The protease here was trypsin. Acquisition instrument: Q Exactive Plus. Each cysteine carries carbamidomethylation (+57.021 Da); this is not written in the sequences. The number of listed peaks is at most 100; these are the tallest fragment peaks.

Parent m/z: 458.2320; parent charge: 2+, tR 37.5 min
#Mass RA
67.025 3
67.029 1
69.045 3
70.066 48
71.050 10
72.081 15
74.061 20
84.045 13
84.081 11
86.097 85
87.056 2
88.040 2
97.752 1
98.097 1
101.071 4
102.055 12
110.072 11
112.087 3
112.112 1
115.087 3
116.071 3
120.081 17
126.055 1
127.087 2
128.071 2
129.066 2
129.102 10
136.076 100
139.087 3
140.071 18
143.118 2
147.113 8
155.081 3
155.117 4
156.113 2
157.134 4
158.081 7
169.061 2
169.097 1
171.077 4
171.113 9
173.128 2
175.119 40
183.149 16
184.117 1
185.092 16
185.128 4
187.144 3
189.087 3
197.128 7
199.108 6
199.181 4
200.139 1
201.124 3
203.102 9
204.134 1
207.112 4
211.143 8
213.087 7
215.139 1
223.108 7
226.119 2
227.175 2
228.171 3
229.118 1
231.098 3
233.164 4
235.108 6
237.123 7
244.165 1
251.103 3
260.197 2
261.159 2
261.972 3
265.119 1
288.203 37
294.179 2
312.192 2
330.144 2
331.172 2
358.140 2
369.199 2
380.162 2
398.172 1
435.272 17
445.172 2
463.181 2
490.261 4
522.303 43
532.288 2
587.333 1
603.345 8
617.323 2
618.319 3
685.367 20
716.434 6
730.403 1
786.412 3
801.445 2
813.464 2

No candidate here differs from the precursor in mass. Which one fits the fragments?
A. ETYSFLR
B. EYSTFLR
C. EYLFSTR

Choose A, ETYSFLR. The b and y ions that match come to 7 for A, 4 for B and 2 for C.

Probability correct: 0.99
Ions assigned: 74.061 -> T immonium, 84.045 -> E-H2O immonium, 86.097 -> L/I immonium, 102.055 -> a1, 112.087 -> R-NH3 immonium, 120.081 -> F immonium, 136.076 -> Y immonium, 175.119 -> y1, 203.102 -> a2, 207.112 -> internal SF-CO, 213.087 -> b2-H2O, 223.108 -> internal YS-CO, 231.098 -> b2, 233.164 -> internal FL-CO, 235.108 -> internal SF, 237.123 -> internal TY-CO, 251.103 -> internal YS, 261.159 -> internal FL, 265.119 -> internal TY, 288.203 -> y2, 380.162 -> internal YSF-H2O, 398.172 -> internal YSF, 435.272 -> y3, 463.181 -> b4-H2O, 522.303 -> y4, 685.367 -> y5, 786.412 -> y6